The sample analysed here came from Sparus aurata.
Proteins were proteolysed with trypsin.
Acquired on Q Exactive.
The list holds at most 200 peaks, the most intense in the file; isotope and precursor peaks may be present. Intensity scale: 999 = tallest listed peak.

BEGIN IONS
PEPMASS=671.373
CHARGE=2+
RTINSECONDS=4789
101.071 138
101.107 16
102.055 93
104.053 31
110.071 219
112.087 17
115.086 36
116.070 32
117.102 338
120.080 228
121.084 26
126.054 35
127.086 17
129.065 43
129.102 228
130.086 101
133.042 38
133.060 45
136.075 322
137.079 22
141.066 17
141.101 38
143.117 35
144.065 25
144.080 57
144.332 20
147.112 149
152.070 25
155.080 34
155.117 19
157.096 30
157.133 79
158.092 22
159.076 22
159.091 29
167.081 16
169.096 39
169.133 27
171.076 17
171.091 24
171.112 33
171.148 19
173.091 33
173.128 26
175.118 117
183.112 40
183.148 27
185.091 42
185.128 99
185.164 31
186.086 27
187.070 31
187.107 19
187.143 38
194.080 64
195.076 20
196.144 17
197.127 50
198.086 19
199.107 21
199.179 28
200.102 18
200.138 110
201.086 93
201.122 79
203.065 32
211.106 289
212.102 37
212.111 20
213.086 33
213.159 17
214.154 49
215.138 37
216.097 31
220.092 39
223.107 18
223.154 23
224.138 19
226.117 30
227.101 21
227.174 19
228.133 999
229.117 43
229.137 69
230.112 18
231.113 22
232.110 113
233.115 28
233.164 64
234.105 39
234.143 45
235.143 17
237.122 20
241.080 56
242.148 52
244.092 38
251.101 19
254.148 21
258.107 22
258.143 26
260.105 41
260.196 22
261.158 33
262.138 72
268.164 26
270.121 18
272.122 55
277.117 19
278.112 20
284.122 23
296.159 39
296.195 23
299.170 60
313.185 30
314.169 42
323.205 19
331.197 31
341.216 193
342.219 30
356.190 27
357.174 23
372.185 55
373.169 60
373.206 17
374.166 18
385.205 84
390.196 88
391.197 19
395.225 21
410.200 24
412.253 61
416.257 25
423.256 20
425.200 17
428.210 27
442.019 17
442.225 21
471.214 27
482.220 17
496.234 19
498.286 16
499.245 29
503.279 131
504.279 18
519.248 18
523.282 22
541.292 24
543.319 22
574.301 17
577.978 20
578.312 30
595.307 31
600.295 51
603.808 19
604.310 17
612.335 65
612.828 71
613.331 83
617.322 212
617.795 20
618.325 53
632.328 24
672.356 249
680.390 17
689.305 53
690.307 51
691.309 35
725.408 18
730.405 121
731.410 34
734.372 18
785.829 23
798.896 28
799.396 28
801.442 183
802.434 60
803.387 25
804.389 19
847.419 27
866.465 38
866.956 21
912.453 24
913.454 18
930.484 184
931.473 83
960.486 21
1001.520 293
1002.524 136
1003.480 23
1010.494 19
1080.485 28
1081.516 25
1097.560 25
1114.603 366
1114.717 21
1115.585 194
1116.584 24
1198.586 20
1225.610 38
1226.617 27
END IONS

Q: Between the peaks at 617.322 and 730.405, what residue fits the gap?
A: The difference is 113.083, which corresponds to leucine or isoleucine (L/I), residue mass 113.084.

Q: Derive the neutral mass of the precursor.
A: With 1.00728 as the proton mass, (m/z − 1.00728) × 2 = 1340.731 Da.

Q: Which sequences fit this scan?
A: {"VQLAEAINLQDK": 0.99}

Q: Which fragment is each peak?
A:
  101.071 imm Q
  101.107 imm K
  102.055 imm E
  129.102 y1-H2O
  130.086 y1-NH3
  147.112 y1
  157.133 int LA-CO
  173.091 int AE-CO
  185.128 int LA
  200.138 a2
  201.086 int AE
  211.106 b2-NH3
  212.111 b2-NH3 M+1
  214.154 int QL-CO
  216.097 int QD-CO
  228.133 b2
  229.137 b2 M+1
  242.148 int QL
  244.092 int QD
  262.138 y2
  272.122 int AEA
  296.159 int LAE-H2O
  299.170 int AIN
  313.185 int QLA
  314.169 int LAE
  323.205 b3-H2O
  341.216 b3
  342.219 b3 M+1
  356.190 int NLQ
  357.174 int LQD
  372.185 y3-H2O
  373.169 y3-NH3
  385.205 int LAEA
  390.196 y3
  391.197 y3 M+1
  395.225 b4-NH3
  412.253 b4
  428.210 int EAIN
  442.225 int QLAE
  471.214 int NLQD
  503.279 y4
  504.279 y4 M+1
  523.282 b5-H2O
  541.292 b5
  595.307 b6-NH3
  600.295 y5-NH3
  612.335 b6
  612.828 y11-H2O^2
  613.331 y11-H2O^2 M+1
  617.322 y5
  618.325 y5 M+1
  725.408 b7
  730.405 y6
  731.410 y6 M+1
  801.442 y7
  930.484 y8
  1001.520 y9
  1002.524 y9 M+1
  1114.603 y10

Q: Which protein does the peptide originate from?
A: GTPase-activating protein and VPS9 domain-containing protein 1 (GAPVD1, A0A671UMW0), residues 1171 to 1182.

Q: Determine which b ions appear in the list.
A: b2, b3, b4, b5, b6 and b7.

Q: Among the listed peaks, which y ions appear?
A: y1, y2, y3, y4, y5, y6, y7, y8, y9 and y10.

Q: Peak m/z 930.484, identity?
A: m/z 930.484 is due to y8, that is, the last 8 residues (EAINLQDK), charge 1+.